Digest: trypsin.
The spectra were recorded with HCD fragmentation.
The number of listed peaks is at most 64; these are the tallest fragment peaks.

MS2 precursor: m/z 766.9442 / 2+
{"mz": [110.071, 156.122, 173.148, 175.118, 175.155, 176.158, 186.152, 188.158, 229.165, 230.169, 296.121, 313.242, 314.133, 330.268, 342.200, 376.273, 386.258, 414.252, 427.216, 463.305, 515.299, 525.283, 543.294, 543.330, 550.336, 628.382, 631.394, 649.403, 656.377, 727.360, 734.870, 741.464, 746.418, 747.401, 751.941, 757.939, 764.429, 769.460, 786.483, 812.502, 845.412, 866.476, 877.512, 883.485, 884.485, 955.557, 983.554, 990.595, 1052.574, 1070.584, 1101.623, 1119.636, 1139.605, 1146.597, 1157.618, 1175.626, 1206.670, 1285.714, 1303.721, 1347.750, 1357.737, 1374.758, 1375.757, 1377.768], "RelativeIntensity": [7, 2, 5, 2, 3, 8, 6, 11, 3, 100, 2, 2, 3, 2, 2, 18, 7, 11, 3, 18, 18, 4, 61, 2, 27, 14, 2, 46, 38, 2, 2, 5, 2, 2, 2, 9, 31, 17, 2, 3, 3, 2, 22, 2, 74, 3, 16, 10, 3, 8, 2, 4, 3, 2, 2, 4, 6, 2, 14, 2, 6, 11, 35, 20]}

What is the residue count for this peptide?
10 amino acid residues.

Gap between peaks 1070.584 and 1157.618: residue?
Measured gap 87.034 versus residue mass 87.032: a match to serine (S).

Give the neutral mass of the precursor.
The neutral mass is 1531.874 Da, from (m/z − 1.00728) × 2.

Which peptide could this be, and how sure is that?
1. [TMT6plex]-PSEIIDVSSK[TMT6plex]: near certain, 99%

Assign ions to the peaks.
y1 = 376.273, y2 = 463.305, y3 = 550.336, y4 = 649.403, y5 = 764.429, y6 = 877.512, y7 = 990.595, y8 = 1119.636, y9 = 1206.670, b2 = 414.252, b3 = 543.294, b4 = 656.377, b5 = 769.460, b6 = 884.485, b7 = 983.554, b8 = 1070.584, b9 = 1157.618, y4-H2O = 631.394, y5-H2O = 746.418, y5-NH3 = 747.401, y8-H2O = 1101.623, b3-H2O = 525.283, b6-H2O = 866.476, b8-H2O = 1052.574, b9-H2O = 1139.605, a2 = 386.258, a3 = 515.299, a4 = 628.382, a5 = 741.464, a7 = 955.557, precursor-H2O++ = 757.939, internal IID = 342.200, tag ion = 230.169

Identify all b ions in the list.
b2, b3, b4, b5, b6, b7, b8 and b9.

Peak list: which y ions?
y1, y2, y3, y4, y5, y6, y7, y8 and y9.